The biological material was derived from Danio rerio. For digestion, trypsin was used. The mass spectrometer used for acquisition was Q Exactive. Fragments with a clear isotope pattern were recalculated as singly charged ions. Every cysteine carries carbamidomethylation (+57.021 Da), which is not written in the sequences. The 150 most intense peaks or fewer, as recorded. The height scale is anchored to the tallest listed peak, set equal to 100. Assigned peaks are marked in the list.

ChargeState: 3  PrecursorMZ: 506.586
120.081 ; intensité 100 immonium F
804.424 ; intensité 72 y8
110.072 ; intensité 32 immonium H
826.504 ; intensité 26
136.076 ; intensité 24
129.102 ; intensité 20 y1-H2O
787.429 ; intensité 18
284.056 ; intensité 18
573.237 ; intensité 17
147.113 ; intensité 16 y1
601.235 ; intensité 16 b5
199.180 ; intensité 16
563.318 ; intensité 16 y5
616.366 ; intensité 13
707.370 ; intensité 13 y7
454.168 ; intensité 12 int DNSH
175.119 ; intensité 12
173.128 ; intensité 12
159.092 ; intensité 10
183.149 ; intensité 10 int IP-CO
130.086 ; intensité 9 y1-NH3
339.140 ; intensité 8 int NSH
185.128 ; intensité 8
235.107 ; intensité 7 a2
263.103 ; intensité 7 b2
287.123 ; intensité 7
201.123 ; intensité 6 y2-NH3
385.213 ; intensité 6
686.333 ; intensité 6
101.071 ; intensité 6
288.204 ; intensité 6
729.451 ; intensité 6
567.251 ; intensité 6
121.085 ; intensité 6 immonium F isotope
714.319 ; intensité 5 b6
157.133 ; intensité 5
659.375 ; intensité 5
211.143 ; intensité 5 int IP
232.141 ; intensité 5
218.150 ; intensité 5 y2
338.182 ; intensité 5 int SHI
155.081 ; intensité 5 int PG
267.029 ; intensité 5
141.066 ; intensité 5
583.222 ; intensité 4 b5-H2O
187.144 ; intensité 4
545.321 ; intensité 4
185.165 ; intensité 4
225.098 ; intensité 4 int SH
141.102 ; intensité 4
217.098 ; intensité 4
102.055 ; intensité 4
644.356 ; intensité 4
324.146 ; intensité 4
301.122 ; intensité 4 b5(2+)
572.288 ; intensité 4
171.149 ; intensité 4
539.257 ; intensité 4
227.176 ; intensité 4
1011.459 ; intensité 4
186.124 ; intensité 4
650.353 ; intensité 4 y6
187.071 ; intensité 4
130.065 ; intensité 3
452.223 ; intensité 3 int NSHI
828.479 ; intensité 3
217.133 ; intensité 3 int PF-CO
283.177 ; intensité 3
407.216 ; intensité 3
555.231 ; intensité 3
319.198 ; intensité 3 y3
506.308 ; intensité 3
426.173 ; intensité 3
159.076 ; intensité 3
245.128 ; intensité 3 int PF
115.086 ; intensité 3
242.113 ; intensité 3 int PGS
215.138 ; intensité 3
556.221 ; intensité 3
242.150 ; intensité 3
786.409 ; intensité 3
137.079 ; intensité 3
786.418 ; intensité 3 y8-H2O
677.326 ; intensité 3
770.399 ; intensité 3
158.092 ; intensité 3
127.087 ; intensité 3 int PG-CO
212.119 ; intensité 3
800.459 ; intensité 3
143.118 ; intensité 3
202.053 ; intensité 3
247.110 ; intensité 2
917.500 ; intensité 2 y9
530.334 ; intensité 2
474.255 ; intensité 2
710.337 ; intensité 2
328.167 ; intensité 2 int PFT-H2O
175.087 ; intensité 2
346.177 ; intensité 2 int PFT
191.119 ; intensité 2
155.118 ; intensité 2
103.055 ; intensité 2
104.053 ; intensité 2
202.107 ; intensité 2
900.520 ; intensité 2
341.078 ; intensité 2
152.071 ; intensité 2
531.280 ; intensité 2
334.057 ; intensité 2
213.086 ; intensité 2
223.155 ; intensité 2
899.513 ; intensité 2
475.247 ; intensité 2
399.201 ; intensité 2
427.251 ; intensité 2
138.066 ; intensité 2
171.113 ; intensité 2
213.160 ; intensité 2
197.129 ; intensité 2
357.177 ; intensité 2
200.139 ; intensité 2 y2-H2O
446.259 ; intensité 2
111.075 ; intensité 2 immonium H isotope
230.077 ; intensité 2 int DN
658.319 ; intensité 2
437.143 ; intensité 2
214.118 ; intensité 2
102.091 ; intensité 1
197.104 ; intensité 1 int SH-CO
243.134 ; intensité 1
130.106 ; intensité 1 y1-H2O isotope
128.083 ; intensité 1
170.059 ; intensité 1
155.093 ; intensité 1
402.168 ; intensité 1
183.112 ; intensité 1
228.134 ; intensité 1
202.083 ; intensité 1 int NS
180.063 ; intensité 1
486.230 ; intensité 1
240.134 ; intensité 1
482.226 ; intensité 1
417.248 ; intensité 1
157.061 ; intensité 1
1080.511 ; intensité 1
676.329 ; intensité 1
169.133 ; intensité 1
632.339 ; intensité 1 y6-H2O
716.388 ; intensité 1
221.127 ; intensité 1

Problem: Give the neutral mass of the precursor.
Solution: 1516.736 Da, i.e. (m/z − 1.00728) × 3.

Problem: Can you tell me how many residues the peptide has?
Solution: A total of 14 residues.

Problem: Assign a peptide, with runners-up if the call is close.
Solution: {"FDNSHIPGSPFTAK": "99%"}

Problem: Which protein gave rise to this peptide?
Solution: Filamin-C isoform X1 (flnca, A0AC58IZ27), residues 1925 to 1938.

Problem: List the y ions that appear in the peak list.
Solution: y1, y2, y3, y5, y6, y7, y8 and y9.

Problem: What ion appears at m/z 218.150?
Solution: m/z 218.150 = y2; the last 2 residues (AK), charge 1+.

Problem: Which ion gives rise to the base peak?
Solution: It is immonium F at m/z 120.081: the immonium ion of phenylalanine.